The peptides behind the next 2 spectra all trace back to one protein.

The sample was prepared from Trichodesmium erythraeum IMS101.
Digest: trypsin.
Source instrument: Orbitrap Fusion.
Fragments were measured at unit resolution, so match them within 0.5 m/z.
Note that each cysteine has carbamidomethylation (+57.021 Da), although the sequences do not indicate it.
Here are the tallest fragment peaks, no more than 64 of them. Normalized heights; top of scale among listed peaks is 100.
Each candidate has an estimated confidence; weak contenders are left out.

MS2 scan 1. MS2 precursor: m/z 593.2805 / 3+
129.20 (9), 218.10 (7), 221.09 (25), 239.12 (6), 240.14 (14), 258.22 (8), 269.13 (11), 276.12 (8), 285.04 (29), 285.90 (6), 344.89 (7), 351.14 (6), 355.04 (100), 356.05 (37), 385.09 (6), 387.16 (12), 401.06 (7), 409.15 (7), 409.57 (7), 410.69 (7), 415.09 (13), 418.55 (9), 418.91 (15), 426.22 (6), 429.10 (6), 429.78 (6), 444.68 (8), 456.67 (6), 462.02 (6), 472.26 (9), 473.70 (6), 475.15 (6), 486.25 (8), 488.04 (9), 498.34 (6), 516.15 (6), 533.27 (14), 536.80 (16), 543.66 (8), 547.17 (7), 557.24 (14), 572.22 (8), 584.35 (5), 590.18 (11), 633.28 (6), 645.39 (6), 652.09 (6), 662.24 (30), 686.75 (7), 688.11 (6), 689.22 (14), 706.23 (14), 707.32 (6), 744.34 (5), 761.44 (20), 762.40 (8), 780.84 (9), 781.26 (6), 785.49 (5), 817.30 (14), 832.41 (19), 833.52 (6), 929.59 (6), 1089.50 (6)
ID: GCDKEVQEAVEKEEK
Estimated confidence: 0.99
Annotation:
- y2+, 276.12
- y4+, 533.27
- y5+, 662.24
- y6+, 761.44
- y7+, 832.41
- y9+, 1089.50
- y13++, 780.84
- b2+, 218.10
- b5+, 590.18
- b6+, 689.22
- b7+, 817.30
- b7++, 409.15
- b8++, 473.70
- y3-H2O+, 387.16
- y6-NH3+, 744.34
- y8-H2O++, 472.26
- b5-H2O+, 572.22
- y6+ isotope, 762.40
- y7+ isotope, 833.52

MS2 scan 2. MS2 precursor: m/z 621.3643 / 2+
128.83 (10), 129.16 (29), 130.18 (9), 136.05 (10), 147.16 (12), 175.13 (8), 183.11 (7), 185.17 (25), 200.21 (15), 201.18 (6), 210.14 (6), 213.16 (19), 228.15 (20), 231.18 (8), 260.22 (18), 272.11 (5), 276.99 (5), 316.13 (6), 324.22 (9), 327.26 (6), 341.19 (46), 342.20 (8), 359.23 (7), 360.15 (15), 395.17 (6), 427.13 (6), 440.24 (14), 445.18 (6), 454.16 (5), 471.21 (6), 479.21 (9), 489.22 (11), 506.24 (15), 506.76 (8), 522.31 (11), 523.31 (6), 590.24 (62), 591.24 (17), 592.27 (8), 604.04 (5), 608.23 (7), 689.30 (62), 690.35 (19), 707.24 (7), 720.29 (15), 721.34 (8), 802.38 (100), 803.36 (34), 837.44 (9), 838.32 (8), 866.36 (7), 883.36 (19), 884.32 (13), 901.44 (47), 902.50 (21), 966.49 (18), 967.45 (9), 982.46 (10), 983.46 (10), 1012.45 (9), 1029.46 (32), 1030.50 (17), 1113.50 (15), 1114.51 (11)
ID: LVQVLVTEANR
Estimated confidence: 0.99
Annotation:
- y1+, 175.13
- y3+, 360.15
- y4+, 489.22
- y5+, 590.24
- y6+, 689.30
- y7+, 802.38
- y8+, 901.44
- y9+, 1029.46
- b2+, 213.16
- b3+, 341.19
- b4+, 440.24
- y2-NH3+, 272.11
- y4-H2O+, 471.21
- y9-NH3+, 1012.45
- y9-H2O++, 506.24
- b3-NH3+, 324.22
- a2+, 185.17
- y5+ isotope, 591.24
- y6+ isotope, 690.35
- y7+ isotope, 803.36
- y8+ isotope, 902.50
- y9+ isotope, 1030.50

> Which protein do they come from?
protein O-GlcNAc transferase (Tery_2387, Q112G9).

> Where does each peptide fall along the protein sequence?
LVQVLVTEANR (86-96), GCDKEVQEAVEKEEK (286-300).

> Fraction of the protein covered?
The protein has 745 residues and they cover 26 of them (3%).